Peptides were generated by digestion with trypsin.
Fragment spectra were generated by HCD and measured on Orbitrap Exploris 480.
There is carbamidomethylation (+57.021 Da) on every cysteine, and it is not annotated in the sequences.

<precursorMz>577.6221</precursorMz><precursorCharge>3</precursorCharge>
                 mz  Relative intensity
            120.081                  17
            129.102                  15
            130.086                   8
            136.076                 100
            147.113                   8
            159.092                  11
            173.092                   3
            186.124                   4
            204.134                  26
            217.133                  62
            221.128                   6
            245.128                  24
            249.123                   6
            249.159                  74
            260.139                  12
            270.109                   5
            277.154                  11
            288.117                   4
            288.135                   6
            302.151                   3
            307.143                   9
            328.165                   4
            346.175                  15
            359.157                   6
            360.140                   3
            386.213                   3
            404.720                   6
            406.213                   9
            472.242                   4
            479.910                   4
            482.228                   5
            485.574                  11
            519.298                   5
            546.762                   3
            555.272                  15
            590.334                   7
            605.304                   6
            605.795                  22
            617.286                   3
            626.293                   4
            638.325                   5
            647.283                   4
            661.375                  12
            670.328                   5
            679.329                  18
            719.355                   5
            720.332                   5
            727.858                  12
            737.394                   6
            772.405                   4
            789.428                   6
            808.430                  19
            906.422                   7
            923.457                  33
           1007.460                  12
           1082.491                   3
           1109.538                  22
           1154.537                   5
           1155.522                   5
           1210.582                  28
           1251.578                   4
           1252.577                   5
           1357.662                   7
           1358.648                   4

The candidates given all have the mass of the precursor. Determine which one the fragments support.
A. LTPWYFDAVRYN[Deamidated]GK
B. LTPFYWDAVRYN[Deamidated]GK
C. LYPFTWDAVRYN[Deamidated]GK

C, sequence LYPFTWDAVRYN[Deamidated]GK.

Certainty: high
Marked peaks:
y1 147.113
y2 204.134
y4 482.228
y5 638.325
y6 737.394
y7 808.430
y7^2 404.720
y8 923.457
y9 1109.538
y9^2 555.272
y10 1210.582
y10^2 605.795
y11 1357.662
y11^2 679.329
y12^2 727.858
y12^3 485.574
b2 277.154
y1-H2O 129.102
y1-NH3 130.086
y2-H2O 186.124
y8-NH3 906.422
y9-NH3^2 546.762
y11-H2O^2 670.328
a2 249.159
internal PF-CO 217.133
internal FT-CO 221.128
internal PF 245.128
internal FT 249.123
internal TW-CO 260.139
internal TW 288.135
internal PFT-H2O 328.165
internal PFT 346.175
internal PFTWD 647.283
immonium F 120.081
immonium Y 136.076
immonium W 159.092